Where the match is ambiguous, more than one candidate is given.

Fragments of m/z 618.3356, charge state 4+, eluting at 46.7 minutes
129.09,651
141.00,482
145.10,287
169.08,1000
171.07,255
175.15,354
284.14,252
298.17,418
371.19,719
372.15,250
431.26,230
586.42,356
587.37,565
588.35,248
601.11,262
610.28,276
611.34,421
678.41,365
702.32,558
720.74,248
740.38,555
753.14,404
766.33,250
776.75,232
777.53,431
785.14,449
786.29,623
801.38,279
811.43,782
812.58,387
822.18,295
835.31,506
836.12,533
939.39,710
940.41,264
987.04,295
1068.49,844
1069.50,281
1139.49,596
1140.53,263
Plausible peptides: {"SGAPWFKKPLRNTSVVDSEPVR": "90%"}
Molecular formula: C111H176N32O32
Precursor mass error: +0.2 ppm
Intensity explained: 31%
Bond coverage: 9 of 21
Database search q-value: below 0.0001
Taxon: Mus musculus
Observed mass: 2469.313 Da
Residues whose order the peaks leave open: S1-G2, A3-W5, F6-K8, P9-S14, S18-E19, P20-V21
Interpreted peaks: 175.15 is y_1 +R; 371.19 is y_3 +PV; 587.37 is y_5 +SE; 702.32 is y_6 +D; 801.38 is y_7 +V; 785.14 is y_14^2+; 987.04 is y_17^2+ +FKK; 145.10 is b_2 +SG; 786.29 is b_14^2+; 835.31 is b_15^2+ +V; 766.33 is b_21^3+; 372.15 is y_3 13C; 588.35 is y_5 13C

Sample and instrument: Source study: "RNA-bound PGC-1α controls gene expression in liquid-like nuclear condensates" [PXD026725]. Taxon: Mus musculus. The digesting enzyme was trypsin. Expect fragment mass errors of up to 0.5 m/z.